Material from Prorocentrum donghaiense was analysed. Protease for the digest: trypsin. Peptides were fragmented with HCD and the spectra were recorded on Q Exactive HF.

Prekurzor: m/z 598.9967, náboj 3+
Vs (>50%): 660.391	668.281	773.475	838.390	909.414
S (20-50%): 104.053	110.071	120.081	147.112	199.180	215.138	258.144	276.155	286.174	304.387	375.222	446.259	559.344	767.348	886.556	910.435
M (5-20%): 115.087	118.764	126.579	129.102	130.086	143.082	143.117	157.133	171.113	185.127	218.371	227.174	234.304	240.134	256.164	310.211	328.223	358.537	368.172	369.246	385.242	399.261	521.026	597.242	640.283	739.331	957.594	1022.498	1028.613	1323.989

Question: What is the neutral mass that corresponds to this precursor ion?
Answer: The value is 1793.968 Da, the product of (m/z − 1.00728) and 3.

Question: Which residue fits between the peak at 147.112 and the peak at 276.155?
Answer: The gap comes to 129.043. The residue that fits is glutamate (E), residue mass 129.043.

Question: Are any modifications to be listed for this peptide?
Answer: No.

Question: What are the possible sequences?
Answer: MVHDNAVAALLTLAVEK [very strong]

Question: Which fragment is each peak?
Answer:
  104.053 Imm-M
  110.071 Imm-H
  115.087 int(AA-28)
  129.102 y1-18
  130.086 y1-17
  143.082 int(AA)
  143.117 int(AV-28)
  147.112 y1
  157.133 int(AL-28)
  171.113 int(AV)
  185.127 int(AL)
  199.180 int(LL-28)
  215.138 int(LT)
  227.174 int(LL)
  256.164 int(AAL)
  258.144 y2-18
  276.155 y2
  286.174 int(TLA)
  310.211 int(LLT-18)
  328.223 int(LLT)
  368.172 b3
  369.246 int(AALL)
  375.222 y3
  385.242 int(TLAV)
  399.261 int(ALLT)
  446.259 y4
  559.344 y5
  597.242 b5
  640.283 a6
  660.391 y6
  668.281 b6
  767.348 b7
  773.475 y7
  838.390 b8
  886.556 y8
  909.414 b9
  957.594 y9
  1022.498 b10

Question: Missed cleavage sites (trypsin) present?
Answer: Count: 0.

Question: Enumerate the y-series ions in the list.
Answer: y1, y2, y3, y4, y5, y6, y7, y8 and y9.

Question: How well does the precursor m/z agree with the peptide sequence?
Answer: Calc. m/z 598.9976, error -1.5 ppm.